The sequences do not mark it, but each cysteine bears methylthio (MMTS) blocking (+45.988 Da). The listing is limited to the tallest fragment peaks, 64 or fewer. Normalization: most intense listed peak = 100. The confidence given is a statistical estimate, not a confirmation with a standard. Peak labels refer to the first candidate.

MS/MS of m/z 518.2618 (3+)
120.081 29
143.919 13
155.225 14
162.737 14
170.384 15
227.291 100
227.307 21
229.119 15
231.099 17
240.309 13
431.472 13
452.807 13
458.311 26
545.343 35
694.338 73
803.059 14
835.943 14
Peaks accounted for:
458.311 → y4
545.343 → y5
694.338 → y6
229.119 → b2
ID: VETELSSICSGILR, probable
Modified residues: only the fixed ones; Intensity explained: 34%; Bonds covered: 4 of 13; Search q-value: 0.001; Protein match: 14-3-3-like protein G-BOX factor 14 kappa (GRF8, P48348); Species: Arabidopsis thaliana; Observed mass: 1551.764 Da

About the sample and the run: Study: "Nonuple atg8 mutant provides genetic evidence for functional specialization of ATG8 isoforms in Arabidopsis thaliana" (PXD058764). In terms of species, the sample is from Arabidopsis thaliana. Experimental condition: strain: Col-0; material: seedlings, 7-day-old; extract: streptavidin pull-down of biotinylated proteins, on-bead trypsin digest. Protein digestion was performed with trypsin. Mass spectrometer Orbitrap Exploris 480, fragmentation HCD.